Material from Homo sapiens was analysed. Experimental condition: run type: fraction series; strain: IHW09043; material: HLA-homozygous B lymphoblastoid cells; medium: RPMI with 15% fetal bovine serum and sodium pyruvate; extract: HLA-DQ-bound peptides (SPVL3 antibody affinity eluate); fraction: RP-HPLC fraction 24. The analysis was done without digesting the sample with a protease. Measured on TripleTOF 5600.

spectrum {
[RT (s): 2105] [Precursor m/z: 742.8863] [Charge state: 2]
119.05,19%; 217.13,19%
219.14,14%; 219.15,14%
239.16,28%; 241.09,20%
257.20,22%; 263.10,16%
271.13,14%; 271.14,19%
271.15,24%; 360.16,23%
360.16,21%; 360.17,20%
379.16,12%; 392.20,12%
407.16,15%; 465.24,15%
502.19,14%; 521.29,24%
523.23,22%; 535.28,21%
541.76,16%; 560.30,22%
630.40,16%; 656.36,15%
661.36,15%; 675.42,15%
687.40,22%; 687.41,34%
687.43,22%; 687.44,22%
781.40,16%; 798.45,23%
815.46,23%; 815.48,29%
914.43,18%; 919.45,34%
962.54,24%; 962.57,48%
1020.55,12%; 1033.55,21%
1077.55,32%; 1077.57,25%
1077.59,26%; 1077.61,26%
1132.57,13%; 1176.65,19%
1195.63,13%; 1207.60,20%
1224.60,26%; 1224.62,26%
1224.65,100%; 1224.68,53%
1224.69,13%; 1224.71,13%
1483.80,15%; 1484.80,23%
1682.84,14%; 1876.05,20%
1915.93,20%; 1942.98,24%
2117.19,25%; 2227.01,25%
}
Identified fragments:
y11 1224.65
y7 687.41
y10 1077.57
y9 962.54
int PFD 360.16
y8 815.46
y8-NH3 798.45
b4 523.23
y11-NH3 1207.60
b9(2+) 541.76
y6 630.40
y12(2+) 661.36
b10 1195.63
Rank 1: YPFDFQGARIITG [0.99]
Calculated mass: 1483.7460 Da
Precursor error: +8.1 ppm
Intensity explained: 25%
Cleavages seen: 9 of 12
Source protein: Ectonucleoside triphosphate diphosphohydrolase 1 (ENTPD1, P49961)
Precursor neutral mass: 1483.758 Da
Residues whose order the peaks leave open: A8-R9, I11-G13